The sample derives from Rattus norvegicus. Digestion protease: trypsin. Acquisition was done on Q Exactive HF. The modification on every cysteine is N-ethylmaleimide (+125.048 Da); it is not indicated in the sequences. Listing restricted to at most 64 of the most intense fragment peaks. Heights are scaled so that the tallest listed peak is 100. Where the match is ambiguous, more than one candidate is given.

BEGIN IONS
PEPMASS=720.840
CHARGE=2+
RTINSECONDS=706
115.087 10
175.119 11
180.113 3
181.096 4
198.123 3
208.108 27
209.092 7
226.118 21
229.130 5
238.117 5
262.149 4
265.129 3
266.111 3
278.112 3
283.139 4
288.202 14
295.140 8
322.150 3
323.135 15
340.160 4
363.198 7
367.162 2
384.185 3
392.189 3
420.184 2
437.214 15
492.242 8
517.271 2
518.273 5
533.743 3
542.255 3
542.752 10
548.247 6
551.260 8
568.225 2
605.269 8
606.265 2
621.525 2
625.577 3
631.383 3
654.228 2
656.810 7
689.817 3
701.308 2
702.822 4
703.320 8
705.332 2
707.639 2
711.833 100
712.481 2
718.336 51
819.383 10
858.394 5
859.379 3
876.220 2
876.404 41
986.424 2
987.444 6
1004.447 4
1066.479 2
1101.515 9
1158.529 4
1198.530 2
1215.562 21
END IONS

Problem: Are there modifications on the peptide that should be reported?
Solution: Modifications to report: none.

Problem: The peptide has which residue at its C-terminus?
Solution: Arginine [R].

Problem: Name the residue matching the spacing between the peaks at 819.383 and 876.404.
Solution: Observed difference: 57.021. Matching residue: glycine (G). Residue mass: 57.021.

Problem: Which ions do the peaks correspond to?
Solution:
| m/z | ion |
|---|---|
| 175.119 | y1 |
| 198.123 | a2 |
| 208.108 | b2-18 |
| 209.092 | b2-17 |
| 226.118 | b2 |
| 262.149 | y2 |
| 265.129 | b3-18 |
| 266.111 | b3-17 |
| 283.139 | b3 |
| 322.150 | b4-18 |
| 323.135 | b4-17 |
| 340.160 | b4 |
| 363.198 | y3 |
| 384.185 | internal-PQGT |
| 420.184 | b5-17 |
| 437.214 | b5 |
| 492.242 | y4 |
| 542.255 | y10-18^2+ |
| 542.752 | y10-17^2+ |
| 548.247 | b6-17 |
| 551.260 | y10^2+ |
| 605.269 | b7-17 |
| 656.810 | y13^2+ |
| 701.308 | y6-17 |
| 705.332 | b8-18 |
| 711.833 | precursor-18^2+ |
| 718.336 | y6 |
| 819.383 | y7 |
| 858.394 | y8-18 |
| 859.379 | y8-17 |
| 876.404 | y8 |
| 987.444 | y9-17 |
| 1101.515 | y10 |
| 1158.529 | y11 |
| 1198.530 | y12-17 |
| 1215.562 | y12 |

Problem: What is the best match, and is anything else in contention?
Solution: QPGGPQGTPEETSR (prob. 0.99)

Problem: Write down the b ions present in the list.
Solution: b2, b3, b4 and b5.